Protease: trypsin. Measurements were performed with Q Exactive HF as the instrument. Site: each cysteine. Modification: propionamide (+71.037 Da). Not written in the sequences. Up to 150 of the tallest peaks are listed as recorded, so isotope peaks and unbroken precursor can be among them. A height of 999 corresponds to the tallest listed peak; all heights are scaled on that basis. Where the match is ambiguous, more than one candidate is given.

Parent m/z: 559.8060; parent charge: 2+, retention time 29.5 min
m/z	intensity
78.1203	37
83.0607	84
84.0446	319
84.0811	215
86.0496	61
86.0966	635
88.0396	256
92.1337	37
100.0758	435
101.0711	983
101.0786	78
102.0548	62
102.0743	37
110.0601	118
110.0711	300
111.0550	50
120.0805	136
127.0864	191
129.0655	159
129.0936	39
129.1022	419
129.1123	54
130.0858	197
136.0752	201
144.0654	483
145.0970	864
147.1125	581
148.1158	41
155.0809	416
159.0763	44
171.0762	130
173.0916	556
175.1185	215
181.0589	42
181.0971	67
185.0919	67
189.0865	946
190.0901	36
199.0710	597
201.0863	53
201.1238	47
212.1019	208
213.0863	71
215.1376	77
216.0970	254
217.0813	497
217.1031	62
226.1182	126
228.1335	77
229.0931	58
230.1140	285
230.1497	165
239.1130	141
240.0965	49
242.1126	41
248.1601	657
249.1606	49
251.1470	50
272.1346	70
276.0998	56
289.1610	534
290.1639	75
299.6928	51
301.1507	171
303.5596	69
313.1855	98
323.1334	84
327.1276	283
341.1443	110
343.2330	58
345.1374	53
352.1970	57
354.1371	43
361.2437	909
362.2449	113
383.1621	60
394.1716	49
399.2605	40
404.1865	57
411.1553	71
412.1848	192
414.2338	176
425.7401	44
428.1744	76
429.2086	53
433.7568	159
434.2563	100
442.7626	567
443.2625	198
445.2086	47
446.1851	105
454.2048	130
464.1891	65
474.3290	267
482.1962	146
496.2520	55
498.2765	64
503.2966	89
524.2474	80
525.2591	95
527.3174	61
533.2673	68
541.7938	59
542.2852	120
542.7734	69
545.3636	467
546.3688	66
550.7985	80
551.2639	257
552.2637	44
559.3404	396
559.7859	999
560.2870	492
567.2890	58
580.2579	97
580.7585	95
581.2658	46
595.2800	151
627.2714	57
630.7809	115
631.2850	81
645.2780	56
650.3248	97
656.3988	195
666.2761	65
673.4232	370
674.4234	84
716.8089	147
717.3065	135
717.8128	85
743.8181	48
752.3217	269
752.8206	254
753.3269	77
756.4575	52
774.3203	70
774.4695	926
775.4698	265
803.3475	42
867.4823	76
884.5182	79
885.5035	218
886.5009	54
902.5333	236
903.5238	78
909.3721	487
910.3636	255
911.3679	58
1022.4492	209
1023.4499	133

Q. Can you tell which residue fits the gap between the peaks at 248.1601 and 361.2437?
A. The observed gap, 113.0836, agrees with the residue mass of leucine or isoleucine (L/I), 113.0841.

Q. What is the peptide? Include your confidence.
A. DTQTQAILTK
Estimated confidence: 0.99
Next best: none in contention

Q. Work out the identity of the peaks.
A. 84.0446 [imm Q-NH3] | 84.0811 [imm K-NH3] | 86.0966 [imm L/I] | 88.0396 [a1] | 101.0711 [imm Q] | 102.0743 [imm Q+i] | 129.1022 [y1-H2O] | 130.0858 [y1-NH3] | 147.1125 [y1] | 148.1158 [y1+i] | 189.0865 [a2] | 190.0901 [a2+i] | 199.0710 [b2-H2O] | 212.1019 [internal-TQ-H2O] | 215.1376 [internal-LT] | 217.0813 [b2] | 230.1140 [internal-TQ] | 230.1497 [y2-H2O] | 248.1601 [y2] | 249.1606 [y2+i] | 301.1507 [internal-TQA] | 313.1855 [internal-QAI] | 327.1276 [b3-H2O] | 343.2330 [y3-H2O] | 345.1374 [b3] | 361.2437 [y3] | 362.2449 [y3+i] | 399.2605 [internal-AILT] | 414.2338 [internal-TQAI] | 428.1744 [b4-H2O] | 429.2086 [internal-QTQA] | 442.7626 [y8-H2O^2] | 443.2625 [y8-H2O^2+i] | 446.1851 [b4] | 474.3290 [y4] | 545.3636 [y5] | 546.3688 [y5+i] | 550.7985 [prec-H2O^2] | 627.2714 [b6-H2O] | 645.2780 [b6] | 656.3988 [y6-NH3] | 673.4232 [y6] | 674.4234 [y6+i] | 756.4575 [y7-H2O] | 774.4695 [y7] | 775.4698 [y7+i] | 884.5182 [y8-H2O] | 885.5035 [y8-NH3] | 886.5009 [y8-NH3+i] | 902.5333 [y8]

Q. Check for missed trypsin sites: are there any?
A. None.